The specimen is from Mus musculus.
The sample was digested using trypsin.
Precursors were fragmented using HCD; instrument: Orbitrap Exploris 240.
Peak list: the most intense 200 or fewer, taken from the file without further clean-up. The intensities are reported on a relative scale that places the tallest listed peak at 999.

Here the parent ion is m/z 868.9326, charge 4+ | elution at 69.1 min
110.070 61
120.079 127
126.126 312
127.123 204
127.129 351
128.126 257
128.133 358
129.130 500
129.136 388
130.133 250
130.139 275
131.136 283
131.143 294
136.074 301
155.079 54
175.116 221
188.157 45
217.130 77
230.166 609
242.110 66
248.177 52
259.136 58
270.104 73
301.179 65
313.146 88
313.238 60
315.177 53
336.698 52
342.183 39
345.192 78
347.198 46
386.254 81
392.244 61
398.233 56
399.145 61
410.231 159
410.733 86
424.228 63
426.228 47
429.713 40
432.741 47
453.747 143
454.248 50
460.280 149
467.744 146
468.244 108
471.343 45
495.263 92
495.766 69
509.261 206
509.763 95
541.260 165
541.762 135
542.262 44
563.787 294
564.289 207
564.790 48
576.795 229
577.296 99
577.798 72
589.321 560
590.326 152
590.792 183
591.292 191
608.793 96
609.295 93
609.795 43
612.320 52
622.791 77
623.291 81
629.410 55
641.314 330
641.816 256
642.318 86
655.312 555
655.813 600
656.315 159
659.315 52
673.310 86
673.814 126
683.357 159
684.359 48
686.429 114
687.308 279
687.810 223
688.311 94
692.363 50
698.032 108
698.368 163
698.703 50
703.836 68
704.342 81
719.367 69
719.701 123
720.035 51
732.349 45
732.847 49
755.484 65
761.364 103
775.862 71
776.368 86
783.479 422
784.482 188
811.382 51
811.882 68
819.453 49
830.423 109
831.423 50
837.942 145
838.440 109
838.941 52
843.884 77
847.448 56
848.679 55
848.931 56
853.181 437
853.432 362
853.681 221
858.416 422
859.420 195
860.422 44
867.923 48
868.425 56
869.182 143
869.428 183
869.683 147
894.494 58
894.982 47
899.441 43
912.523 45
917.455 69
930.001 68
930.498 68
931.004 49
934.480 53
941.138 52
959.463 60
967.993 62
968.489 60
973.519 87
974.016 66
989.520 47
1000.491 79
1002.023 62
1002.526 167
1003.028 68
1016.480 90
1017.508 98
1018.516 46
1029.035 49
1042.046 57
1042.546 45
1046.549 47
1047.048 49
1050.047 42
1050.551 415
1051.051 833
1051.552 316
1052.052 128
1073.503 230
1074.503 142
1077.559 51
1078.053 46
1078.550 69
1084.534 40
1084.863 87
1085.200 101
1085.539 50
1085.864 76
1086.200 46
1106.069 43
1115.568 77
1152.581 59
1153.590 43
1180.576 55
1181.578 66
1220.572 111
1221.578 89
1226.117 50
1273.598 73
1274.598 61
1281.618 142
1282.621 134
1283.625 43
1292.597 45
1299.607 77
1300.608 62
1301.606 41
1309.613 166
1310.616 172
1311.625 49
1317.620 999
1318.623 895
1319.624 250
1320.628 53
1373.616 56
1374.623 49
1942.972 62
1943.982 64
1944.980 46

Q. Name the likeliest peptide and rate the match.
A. (tmt)-DRQAFSM(ox)YEPGSALK(tmt)PFGGTPGDELATR - high

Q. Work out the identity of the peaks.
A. 120.079 Imm-F, 126.126 reporter ion, 127.123 reporter ion, 127.129 reporter ion, 128.126 reporter ion, 128.133 reporter ion, 129.130 reporter ion, 129.136 reporter ion, 130.133 reporter ion, 130.139 reporter ion, 131.136 reporter ion, 131.143 reporter ion, 136.074 Imm-Y, 175.116 y1, 230.166 whole tag, 242.110 internal PGS, 259.136 y2-NH3, 270.104 internal PGD, 313.146 internal PGSA, 315.177 b3^2, 342.183 b4-NH3^2, 345.192 b1, 347.198 y3, 399.145 internal PGDE, 424.228 b5^2, 426.228 internal PGSAL, 429.713 y8^2, 460.280 y4, 467.744 b6^2, 468.244 b6^2 13C, 541.260 b7^2, 541.762 b7^2 13C, 542.262 b7^2 13C2, 589.321 y5, 590.326 y5 13C, 612.320 b3-NH3, 622.791 b8^2, 623.291 b8^2 13C, 629.410 internal SALK(tmt), 659.315 y13^2, 683.357 b4-NH3, 684.359 b4-NH3 13C, 687.308 b9^2, 687.810 b9^2 13C, 688.311 b9^2 13C2, 704.342 y6, 719.367 b15^3, 719.701 b15^3 13C, 720.035 b15^3 13C2, 761.364 y7, 783.479 internal PGSALK(tmt), 784.482 internal PGSALK(tmt) 13C, 819.453 a5, 830.423 b5-NH3, 831.423 b5-NH3 13C, 837.942 y14^2, 838.440 y14^2 13C, 838.941 y14^2 13C2, 847.448 b5, 858.416 y8, 859.420 y8 13C, 860.422 y8 13C2, 917.455 b6-NH3, 930.001 y16^2, 930.498 y16^2 13C, 931.004 y16^2 13C2, 934.480 b6, 959.463 y9, 973.519 y17^2, 974.016 y17^2 13C, 1002.023 y18^2, 1016.480 y10, 1042.046 y19-NH3^2, 1042.546 y19-NH3^2 13C, 1050.551 y19^2, 1051.051 y19^2 13C, 1051.552 y19^2 13C2, 1052.052 y19^2 13C3, 1073.503 y11, 1074.503 y11 13C, 1078.550 b15^2, 1106.069 y20-H2O^2, 1180.576 b8-CH4SO, 1181.578 b8-CH4SO 13C, 1220.572 y12, 1221.578 y12 13C, 1299.607 y13-H2O, 1300.608 y13-H2O 13C, 1301.606 y13-H2O 13C2, 1309.613 b9-CH4SO, 1310.616 b9-CH4SO 13C, 1311.625 b9-CH4SO 13C2, 1317.620 y13, 1318.623 y13 13C, 1319.624 y13 13C2, 1320.628 y13 13C3, 1373.616 b9, 1374.623 b9 13C

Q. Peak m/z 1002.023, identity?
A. The ion y18^2 accounts for m/z 1002.023: the last 18 residues (GSALKPFGGTPGDELATR), charge 2+.

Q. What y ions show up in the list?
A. y1, y3, y4, y5, y6, y7, y8, y9, y10, y11, y12, y13, y14, y16, y17, y18 and y19.

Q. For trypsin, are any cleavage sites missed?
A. n = 1; after R2.

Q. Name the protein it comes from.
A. ARF GTPase-activating protein GIT1 (Git1, Q68FF6), residues 512 to 539.